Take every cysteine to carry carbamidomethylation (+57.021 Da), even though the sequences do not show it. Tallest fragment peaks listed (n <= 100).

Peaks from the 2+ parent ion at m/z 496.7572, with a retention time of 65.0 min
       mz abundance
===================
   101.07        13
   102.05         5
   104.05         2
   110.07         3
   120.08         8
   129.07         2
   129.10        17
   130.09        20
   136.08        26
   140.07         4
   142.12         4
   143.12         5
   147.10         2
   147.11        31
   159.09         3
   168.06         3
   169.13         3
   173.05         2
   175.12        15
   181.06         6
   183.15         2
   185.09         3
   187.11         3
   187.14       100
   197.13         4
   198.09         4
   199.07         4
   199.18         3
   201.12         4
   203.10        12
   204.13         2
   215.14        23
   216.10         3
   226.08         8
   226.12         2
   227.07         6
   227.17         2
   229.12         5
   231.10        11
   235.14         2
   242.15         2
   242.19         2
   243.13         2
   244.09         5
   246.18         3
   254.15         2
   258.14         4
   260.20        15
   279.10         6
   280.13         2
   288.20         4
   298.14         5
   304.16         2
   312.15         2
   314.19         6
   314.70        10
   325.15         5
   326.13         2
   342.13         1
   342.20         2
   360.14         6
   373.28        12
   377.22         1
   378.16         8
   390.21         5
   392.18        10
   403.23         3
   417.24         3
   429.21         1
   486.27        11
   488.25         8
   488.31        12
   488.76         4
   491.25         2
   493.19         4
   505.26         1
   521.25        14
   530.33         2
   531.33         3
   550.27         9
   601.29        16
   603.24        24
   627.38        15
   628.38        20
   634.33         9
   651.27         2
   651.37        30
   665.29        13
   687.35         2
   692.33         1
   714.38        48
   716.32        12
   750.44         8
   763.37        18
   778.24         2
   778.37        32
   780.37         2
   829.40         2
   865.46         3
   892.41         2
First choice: TILDM(ox)VER
P(correct): 99%
Formula: C41H73N11O15S | Monoisotopic mass: 991.5008 Da | Precursor error: -1.0 ppm | Cleavages seen: 6 of 7 | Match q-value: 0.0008 | Precursor neutral mass: 991.500 Da | Order not shown by the fragments: T1-I2
Annotation: 187.14 is a(2); 714.38 is y(6)-CH4SO; 778.37 is y(6); 215.14 is b(2); 601.29 is y(5)-CH4SO; 175.12 is y(1); 665.29 is y(5); 486.27 is y(4)-CH4SO; 550.27 is y(4); 488.25 is p-NH3^2+; 102.05 is Imm-E; 197.13 is b(2)-H2O; 403.23 is y(3); 304.16 is y(2); 342.20 is internal-ILD; 104.05 is Imm-M

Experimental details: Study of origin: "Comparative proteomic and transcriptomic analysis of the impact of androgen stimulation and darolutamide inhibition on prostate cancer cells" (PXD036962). Derived from Homo sapiens. Sample conditions: strain: VCaP; material: prostate cancer cell line. Protease used: trypsin. The mass spectrometer used was Q Exactive Plus, with HCD as the fragmentation method.